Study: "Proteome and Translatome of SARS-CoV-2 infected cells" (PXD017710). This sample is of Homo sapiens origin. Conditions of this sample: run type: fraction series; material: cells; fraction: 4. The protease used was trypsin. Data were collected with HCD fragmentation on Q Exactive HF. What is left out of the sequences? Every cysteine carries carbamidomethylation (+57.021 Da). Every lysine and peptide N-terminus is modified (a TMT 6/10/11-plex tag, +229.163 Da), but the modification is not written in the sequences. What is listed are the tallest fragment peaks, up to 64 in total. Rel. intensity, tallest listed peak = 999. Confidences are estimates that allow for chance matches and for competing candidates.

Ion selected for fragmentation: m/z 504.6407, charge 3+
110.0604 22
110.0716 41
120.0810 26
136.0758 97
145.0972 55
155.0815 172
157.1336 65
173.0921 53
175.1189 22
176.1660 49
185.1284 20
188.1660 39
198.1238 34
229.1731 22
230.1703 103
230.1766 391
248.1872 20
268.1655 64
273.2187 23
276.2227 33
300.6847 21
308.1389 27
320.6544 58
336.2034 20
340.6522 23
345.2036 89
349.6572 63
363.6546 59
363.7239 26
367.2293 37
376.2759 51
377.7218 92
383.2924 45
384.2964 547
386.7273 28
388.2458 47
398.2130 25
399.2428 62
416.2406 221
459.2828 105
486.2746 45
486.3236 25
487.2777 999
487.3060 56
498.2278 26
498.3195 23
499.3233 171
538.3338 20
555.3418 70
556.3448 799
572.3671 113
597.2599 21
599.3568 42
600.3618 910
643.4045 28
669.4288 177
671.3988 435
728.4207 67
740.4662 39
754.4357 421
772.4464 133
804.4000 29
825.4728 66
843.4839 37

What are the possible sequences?
GSLPSTAHRK
Est. probability: 95%

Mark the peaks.
110.0716 = immonium H; 230.1703 = tag ion; 376.2759 = y1; 487.3060 = b3; 669.4288 = y3; 671.3988 = b5; 740.4662 = y4; 754.4357 = b6-H2O; 772.4464 = b6; 825.4728 = b7-H2O; 843.4839 = b7

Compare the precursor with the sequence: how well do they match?
The calculated m/z equals 504.6401; accordingly, the error equals +1.1 ppm.

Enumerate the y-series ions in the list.
y1, y3 and y4.

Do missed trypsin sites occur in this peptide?
Yes, 1: after R9.